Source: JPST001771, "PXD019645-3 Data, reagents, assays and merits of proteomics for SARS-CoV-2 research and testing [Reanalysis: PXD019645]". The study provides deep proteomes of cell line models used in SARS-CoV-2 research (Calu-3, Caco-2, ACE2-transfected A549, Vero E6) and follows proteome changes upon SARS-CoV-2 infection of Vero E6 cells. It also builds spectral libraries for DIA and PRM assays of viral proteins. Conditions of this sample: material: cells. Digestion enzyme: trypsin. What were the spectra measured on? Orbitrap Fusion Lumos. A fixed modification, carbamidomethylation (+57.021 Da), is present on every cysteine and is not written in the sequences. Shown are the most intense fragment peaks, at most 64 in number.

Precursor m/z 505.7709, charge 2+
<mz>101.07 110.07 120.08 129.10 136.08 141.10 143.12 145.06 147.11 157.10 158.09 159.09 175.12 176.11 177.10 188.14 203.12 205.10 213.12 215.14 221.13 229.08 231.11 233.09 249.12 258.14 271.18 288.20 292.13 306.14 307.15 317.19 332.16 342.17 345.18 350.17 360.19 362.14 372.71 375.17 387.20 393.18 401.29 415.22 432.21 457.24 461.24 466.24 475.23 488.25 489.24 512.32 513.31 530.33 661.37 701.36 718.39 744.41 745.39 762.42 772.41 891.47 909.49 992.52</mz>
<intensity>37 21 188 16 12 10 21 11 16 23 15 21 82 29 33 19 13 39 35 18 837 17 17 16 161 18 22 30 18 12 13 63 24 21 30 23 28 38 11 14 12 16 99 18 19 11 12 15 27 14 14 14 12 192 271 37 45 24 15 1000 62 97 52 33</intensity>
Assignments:
175.12,y1 +R
288.20,y2 +L
401.29,y3 +I
530.33,y4 +E
661.37,y5 +M
762.42,y6 +T
909.49,y7 +F
249.12,b2 +TF
350.17,b3 +T
158.09,y1-NH3
271.18,y2-NH3
512.32,y4-H2O
513.31,y4-NH3
744.41,y6-H2O
745.39,y6-NH3
372.71,y6-H2O²⁺
891.47,y7-H2O
231.11,b2-H2O
332.16,b3-H2O
221.13,a2
205.10,TM-CO internal
233.09,TM internal
362.14,TME internal
120.08,immonium F
Call: TFTMEILR
Chance of being right: 0.99
Modified residues: none; Molecular formula: C45H75N11O13S; Mass error: +0.6 ppm; Intensity explained: 78%; Bonds covered: 7 of 7; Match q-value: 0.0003; Order taken from the database: none